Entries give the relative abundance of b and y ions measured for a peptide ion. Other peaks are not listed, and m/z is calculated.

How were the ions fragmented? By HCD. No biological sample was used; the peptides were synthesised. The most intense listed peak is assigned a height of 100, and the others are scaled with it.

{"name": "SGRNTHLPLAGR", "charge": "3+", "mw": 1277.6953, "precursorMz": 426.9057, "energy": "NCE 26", "moz": [175.12, 257.16, 303.18, 313.70, 327.16, 383.70, 416.26, 432.23, 488.77, 513.31, 516.25, 626.40, 653.31, 766.40], "ab": [1, 36, 7, 3, 50, 39, 8, 1, 1, 100, 2, 6, 31, 14], "annotation": ["y1", "y5^2", "y3", "y6^2", "b6^2", "b7^2", "y4", "b8^2", "b9^2", "y5", "b5", "y6", "b6", "b7"]}

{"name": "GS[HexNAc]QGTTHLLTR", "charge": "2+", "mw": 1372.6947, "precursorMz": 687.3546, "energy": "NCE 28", "moz": [175.12, 276.17, 389.25, 449.76, 502.33, 513.79, 639.39, 740.44, 841.49, 898.51, 1026.57], "ab": [15, 24, 53, 63, 27, 59, 55, 61, 18, 100, 16], "annotation": ["y1", "y2", "y3", "y8^2", "y4", "y9^2", "y5", "y6", "y7", "y8", "y9"]}

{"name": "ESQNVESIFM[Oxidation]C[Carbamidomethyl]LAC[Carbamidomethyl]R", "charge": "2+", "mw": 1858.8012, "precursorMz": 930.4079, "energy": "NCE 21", "moz": [175.12, 335.15, 345.14, 406.19, 459.18, 519.27, 558.25, 679.30, 687.29, 758.34, 774.33, 822.37, 826.34, 865.89, 887.41, 973.41, 1034.48, 1086.49, 1173.52, 1181.51, 1302.56, 1401.63, 1454.63, 1515.68, 1525.67], "ab": [12, 28, 6, 41, 12, 12, 50, 25, 25, 6, 6, 19, 31, 3, 16, 100, 6, 22, 66, 6, 97, 12, 6, 12, 6], "annotation": ["y1", "y2", "b3", "y3", "b4", "y4", "b5", "y5", "b6", "y12^2", "b7", "y13^2", "y6", "y14^2", "b8", "y7", "b9", "y8", "y9", "b10", "y10", "y11", "b12", "y12", "b13"]}

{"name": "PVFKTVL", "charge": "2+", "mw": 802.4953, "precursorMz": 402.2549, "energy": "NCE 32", "moz": [132.10, 197.13, 231.17, 287.17, 332.22, 336.71, 344.20, 460.31, 472.29, 573.34, 607.38, 672.41, 706.45], "ab": [72, 100, 16, 10, 11, 20, 17, 45, 25, 34, 92, 10, 31], "annotation": ["y1", "b2", "y2", "b5^2", "y3", "b6^2", "b3", "y4", "b4", "b5", "y5", "b6", "y6"]}

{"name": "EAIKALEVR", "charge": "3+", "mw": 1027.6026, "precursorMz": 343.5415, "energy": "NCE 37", "moz": [175.12, 257.16, 274.19, 314.17, 358.23, 403.23, 442.27, 516.31, 587.35, 715.45], "ab": [100, 14, 71, 7, 4, 72, 2, 31, 67, 14], "annotation": ["y1", "b5^2", "y2", "b3", "y6^2", "y3", "b4", "y4", "y5", "y6"]}

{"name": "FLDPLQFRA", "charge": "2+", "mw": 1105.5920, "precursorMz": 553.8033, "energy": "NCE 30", "moz": [246.16, 261.16, 366.21, 376.19, 393.22, 423.73, 509.28, 521.28, 634.37, 714.38, 731.42, 846.45, 959.53], "ab": [2, 28, 24, 19, 9, 9, 3, 13, 6, 4, 100, 61, 6], "annotation": ["y2", "b2", "y6^2", "b3", "y3", "y7^2", "b8^2", "y4", "y5", "b6", "y6", "y7", "y8"]}

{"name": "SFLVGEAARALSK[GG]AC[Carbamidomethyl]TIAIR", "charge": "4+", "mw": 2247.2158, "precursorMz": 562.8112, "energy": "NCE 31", "moz": [175.12, 235.11, 348.19, 359.24, 447.26, 472.32, 523.79, 539.31, 567.31, 573.37, 601.33, 634.35, 672.05, 733.40, 772.94, 804.44, 808.46, 872.98, 901.49, 951.02], "ab": [7, 49, 20, 10, 4, 10, 7, 4, 8, 15, 25, 23, 8, 23, 22, 20, 29, 15, 100, 12], "annotation": ["y1", "b2", "b3", "y3", "b4", "y4", "y8^2", "y14^3", "y9^2", "y5", "y16^3", "y17^3", "y18^3", "y6", "y13^2", "y7", "y14^2", "y15^2", "y16^2", "y17^2"]}